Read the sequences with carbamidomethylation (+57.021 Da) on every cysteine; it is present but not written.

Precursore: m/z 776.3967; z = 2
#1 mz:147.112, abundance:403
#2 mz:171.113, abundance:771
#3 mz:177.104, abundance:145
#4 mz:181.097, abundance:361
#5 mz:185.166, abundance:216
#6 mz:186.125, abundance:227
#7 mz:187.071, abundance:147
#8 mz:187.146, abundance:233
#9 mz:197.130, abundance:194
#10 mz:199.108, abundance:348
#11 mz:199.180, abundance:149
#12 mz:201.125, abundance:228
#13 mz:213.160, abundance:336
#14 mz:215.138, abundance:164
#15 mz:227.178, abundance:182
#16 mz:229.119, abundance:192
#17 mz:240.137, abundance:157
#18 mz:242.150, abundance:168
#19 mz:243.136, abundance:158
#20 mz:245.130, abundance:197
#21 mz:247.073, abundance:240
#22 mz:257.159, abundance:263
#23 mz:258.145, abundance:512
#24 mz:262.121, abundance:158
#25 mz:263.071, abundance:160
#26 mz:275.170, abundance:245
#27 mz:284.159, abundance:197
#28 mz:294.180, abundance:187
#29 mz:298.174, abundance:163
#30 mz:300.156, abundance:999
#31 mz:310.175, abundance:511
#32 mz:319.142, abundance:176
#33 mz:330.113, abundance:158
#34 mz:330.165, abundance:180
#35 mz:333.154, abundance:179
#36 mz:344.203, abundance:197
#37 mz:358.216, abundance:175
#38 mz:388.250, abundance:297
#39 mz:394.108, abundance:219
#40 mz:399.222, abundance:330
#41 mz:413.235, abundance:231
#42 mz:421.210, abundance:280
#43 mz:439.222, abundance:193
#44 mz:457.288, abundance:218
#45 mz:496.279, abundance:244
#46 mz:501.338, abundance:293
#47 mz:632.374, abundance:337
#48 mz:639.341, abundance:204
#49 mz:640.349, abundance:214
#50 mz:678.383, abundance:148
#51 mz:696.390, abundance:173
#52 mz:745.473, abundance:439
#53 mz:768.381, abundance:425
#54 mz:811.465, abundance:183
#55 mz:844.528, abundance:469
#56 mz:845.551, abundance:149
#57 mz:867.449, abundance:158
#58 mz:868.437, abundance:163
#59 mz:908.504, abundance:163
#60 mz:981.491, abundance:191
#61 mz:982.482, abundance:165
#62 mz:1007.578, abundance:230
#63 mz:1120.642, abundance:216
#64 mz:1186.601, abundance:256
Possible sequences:
  MDM(ox)SNIVLMLIQK: 65%
  M(ox)DMSNIVLMLIQK: 20%
Protein: A-kinase anchor protein 4 (AKAP4, Q5JQC9)
Location: 624-636
Organism: Homo sapiens
Measured neutral mass: 1550.779 Da
Assigned peaks under the best match: y1 = 147.112 | b2 = 247.073 | y2-H2O = 257.159 | y2-NH3 = 258.145 | y2 = 275.170 | internal LML = 358.216 | y3 = 388.250 | b3 = 394.108 | y4 = 501.338 | y5 = 632.374 | y7 = 844.528

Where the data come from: The biological source of the sample is Homo sapiens. Sample details: material: spermatozoa; clinical group: healthy normozoospermic fertile. enzyme=trypsin. For these measurements the instrument was Q Exactive HF.